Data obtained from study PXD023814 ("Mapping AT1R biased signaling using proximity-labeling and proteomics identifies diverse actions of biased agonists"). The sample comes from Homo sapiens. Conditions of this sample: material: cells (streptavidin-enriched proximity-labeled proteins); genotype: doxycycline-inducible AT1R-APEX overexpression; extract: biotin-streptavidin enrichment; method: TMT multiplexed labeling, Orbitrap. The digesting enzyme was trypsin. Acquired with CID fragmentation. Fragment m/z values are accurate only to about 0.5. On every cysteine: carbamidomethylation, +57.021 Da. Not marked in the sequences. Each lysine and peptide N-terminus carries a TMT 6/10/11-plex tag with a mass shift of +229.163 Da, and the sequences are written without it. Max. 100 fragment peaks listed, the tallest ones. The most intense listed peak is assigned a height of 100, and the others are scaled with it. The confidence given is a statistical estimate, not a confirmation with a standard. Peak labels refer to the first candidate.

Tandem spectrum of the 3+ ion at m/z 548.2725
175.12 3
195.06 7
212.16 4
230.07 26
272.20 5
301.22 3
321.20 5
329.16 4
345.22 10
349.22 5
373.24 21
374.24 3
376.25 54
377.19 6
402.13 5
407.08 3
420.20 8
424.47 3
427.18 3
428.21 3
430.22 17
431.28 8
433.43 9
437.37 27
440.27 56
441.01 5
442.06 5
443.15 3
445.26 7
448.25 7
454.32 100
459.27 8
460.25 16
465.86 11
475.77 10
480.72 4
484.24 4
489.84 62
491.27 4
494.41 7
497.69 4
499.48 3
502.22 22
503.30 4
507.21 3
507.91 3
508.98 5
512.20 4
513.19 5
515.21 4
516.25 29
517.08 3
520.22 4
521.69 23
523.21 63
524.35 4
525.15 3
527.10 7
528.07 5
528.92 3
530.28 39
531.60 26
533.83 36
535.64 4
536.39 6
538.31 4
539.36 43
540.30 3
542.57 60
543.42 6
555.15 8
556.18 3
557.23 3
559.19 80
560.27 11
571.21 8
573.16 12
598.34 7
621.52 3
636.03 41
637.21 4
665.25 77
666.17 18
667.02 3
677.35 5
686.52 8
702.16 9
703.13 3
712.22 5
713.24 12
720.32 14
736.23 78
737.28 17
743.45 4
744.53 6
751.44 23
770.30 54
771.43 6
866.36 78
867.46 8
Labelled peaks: 175.12 is y1, 272.20 is y2, 301.22 is b1, 373.24 is y3, 374.24 is y3 isotope, 430.22 is b2, 437.37 is y7++, 454.32 is b7++, 465.86 is y8++, 489.84 is b8++, 502.22 is y4, 503.30 is y4 isotope, 559.19 is b3, 560.27 is b3 isotope, 571.21 is b9++, 636.03 is b10++, 665.25 is y5, 666.17 is y5 isotope, 713.24 is b5, 736.23 is y6, 737.28 is y6 isotope, 770.30 is b6, 771.43 is b6 isotope
Sequence: AEEPGGHAYETPR
Est. probability: 0.99
Formula: C68[13C]4H108N19[15N]O24
Calculated monoisotopic mass: 1641.7950 Da
Matched intensity: 43%
Cleavages seen: 11 of 12
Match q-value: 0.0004
Order not shown by the fragments: P4-G5